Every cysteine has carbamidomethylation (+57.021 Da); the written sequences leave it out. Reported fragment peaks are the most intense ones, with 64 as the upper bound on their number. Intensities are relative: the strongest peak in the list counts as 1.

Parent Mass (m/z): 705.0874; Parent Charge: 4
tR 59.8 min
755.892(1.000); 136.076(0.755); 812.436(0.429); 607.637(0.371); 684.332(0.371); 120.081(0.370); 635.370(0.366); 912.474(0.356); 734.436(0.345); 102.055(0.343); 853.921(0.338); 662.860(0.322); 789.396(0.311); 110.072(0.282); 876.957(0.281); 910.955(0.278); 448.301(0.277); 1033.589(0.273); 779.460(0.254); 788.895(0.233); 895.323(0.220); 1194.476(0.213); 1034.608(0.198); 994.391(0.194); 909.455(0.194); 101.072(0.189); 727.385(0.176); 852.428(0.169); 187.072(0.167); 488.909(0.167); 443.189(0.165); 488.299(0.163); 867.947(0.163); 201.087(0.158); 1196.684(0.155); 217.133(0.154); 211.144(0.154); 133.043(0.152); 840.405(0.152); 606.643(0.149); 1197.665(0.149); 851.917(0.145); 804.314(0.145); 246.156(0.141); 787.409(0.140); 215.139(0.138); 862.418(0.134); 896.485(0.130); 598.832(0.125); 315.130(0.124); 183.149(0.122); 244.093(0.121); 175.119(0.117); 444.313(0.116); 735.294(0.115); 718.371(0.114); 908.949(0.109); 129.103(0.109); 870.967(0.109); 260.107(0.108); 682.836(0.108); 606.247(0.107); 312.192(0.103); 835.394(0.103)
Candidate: ADQQYECVAEIGEGAYGKVFKARDL (prob. 90%)
Modified residues: only the fixed ones
Monoisotopic mass: 2816.3439 Da
Share of listed intensity explained: 48%
What each peak is:
y9: 1033.589
y10: 1196.684
y10++: 598.832
y12++: 662.860
y13++: 727.385
y14++: 755.892
y15++: 812.436
y16++: 876.957
y17++: 912.474
b2: 187.072
b3: 315.130
b4: 443.189
b5: 606.247
b6: 735.294
b7: 895.323
b8: 994.391
b10: 1194.476
y13-H2O++: 718.371
y16-H2O++: 867.947
int. GEG: 244.093
immonium Q: 101.072
immonium E: 102.055
immonium F: 120.081
immonium C(cam): 133.043
immonium Y: 136.076

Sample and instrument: The sample is from Homo sapiens. The sample: strain: Jurkat; extract: K-GG peptide immunoprecipitation; method: SILAC triple labelling (light/medium/heavy), basic reversed-phase fractionation; fraction: basic reversed-phase fraction 3. Ions fragmented via HCD.